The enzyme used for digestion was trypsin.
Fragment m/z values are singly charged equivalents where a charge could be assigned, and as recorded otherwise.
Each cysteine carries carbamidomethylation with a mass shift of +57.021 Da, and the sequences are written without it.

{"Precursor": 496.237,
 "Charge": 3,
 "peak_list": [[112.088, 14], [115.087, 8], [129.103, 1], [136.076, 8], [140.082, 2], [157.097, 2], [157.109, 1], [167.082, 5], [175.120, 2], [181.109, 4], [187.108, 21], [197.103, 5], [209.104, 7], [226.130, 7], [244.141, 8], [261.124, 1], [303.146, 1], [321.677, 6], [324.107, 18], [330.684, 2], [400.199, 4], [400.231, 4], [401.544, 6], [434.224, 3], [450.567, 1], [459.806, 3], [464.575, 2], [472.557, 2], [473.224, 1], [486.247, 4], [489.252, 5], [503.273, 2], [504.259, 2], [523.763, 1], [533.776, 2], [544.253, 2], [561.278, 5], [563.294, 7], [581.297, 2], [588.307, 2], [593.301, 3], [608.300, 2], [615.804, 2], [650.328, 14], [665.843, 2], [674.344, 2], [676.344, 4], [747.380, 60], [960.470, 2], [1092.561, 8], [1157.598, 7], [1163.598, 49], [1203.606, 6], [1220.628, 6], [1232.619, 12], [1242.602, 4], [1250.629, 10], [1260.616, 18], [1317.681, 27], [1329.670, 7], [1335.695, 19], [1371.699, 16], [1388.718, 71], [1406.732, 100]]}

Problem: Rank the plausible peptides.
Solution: RS(+79.97)PYRPSYGRPA - high, 99%

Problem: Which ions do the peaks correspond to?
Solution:
747.380: y7
1163.598: y10
187.108: y2
324.107: b2
650.328: y6
112.088: immonium R-NH3
1232.619: y11-H3PO4
136.076: immonium Y
563.294: y5
226.130: b2-H3PO4
321.677: b5-H3PO4²⁺
561.278: internal PSYGR
400.231: y4
486.247: b4-H3PO4
533.776: y9²⁺
504.259: internal YRPS
523.763: b9-H3PO4²⁺

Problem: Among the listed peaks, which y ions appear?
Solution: y2, y4, y5, y6, y7, y9 and y10.

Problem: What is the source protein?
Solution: Serine/arginine repetitive matrix protein 1 (A0A913XYH7), residues 606 to 617; number of other genes with the same peptide: 1.

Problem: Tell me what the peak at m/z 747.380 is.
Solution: The signal at m/z 747.380 is annotated y7: the last 7 residues (PSYGRPA), charge 1+.